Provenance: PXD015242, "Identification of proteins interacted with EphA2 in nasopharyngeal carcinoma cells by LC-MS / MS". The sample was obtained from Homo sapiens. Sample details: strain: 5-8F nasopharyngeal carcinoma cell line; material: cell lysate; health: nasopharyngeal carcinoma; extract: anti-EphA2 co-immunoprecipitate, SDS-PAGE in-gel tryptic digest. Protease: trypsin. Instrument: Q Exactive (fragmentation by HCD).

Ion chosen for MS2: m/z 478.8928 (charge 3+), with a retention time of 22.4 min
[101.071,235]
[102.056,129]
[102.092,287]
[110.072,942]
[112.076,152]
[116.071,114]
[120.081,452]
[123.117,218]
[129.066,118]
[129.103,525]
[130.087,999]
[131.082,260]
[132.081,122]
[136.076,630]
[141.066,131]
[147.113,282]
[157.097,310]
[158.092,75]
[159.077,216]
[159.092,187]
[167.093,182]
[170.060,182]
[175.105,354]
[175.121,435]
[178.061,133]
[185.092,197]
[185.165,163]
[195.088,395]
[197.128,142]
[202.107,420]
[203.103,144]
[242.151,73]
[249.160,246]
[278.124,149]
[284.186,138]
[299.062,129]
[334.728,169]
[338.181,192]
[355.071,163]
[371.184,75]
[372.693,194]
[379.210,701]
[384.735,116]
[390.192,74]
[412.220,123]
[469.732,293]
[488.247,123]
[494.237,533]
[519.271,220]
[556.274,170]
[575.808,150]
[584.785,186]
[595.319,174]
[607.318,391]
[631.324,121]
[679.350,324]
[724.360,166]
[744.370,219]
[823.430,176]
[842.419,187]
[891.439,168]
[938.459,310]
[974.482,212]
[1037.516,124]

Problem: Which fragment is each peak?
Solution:
175.121	y1+
379.210	y3+
494.237	y4+
607.318	y5+
744.370	y6+
372.693	y6++
891.439	y7+
203.103	b2+
158.092	y1-NH3+
974.482	y8-CH4SO+
185.092	b2-H2O+
175.105	a2+
110.072	imm H
120.081	imm F

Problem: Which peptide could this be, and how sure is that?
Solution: TTGHM(+15.99)FHIDFGR
Match confidence: secure, 99%
Other contenders: none in contention